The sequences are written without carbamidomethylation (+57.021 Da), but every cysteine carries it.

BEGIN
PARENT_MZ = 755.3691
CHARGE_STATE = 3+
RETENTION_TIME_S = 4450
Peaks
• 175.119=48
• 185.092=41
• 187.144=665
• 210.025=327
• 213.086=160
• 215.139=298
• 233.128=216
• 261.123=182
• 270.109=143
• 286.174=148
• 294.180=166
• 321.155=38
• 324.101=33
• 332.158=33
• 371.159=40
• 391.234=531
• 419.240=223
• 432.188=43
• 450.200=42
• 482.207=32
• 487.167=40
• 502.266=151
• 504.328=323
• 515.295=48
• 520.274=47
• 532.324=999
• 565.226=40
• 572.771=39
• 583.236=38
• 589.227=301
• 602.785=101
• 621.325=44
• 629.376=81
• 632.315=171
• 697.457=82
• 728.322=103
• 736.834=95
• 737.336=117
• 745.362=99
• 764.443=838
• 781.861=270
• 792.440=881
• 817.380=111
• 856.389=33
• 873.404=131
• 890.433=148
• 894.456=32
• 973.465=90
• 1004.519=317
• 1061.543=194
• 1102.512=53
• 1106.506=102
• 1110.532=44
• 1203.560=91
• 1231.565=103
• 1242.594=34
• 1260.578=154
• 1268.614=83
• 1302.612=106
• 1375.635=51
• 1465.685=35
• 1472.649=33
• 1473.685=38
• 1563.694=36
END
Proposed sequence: RYVIPYPDGPTDQQNEPFK
Probability: 99%
Calculated mass: 2263.0909 Da; Mass error: -2.4 ppm; Share of listed intensity explained: 64%; Backbone bonds with an ion: 11 of 18; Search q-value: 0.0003
Peaks accounted for:
| m/z | ion |
|---|---|
| 294.180 | y2 +FK |
| 391.234 | y3 +P |
| 520.274 | y4 +E |
| 890.433 | y7 +QQN |
| 1106.506 | y9 +TD |
| 1203.560 | y10 +P |
| 1260.578 | y11 +G |
| 1472.649 | y13 +PD |
| 736.834 | y13++ |
| 419.240 | b3 +RYV |
| 532.324 | b4 +I |
| 629.376 | b5 +P |
| 792.440 | b6 +Y |
| 1004.519 | b8 +PD |
| 1061.543 | b9 +G |
| 502.266 | y4-H2O |
| 873.404 | y7-NH3 |
| 728.322 | y13-NH3++ |
| 515.295 | b4-NH3 |
| 621.325 | b11-H2O++ |
| 504.328 | a4 |
| 764.443 | a6 |
| 185.092 | internal PD-CO |
| 213.086 | internal PD |
| 233.128 | internal PY-CO |
| 261.123 | internal PY |
| 270.109 | internal PDG |
| 583.236 | internal PDGPTD |
| 737.336 | y13++ iso1 |

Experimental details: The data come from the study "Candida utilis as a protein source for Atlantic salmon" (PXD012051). In terms of species, the sample is from Salmo salar. Recorded for this sample: material: blood plasma. Digestion was done with trypsin. Instrument used: Q Exactive.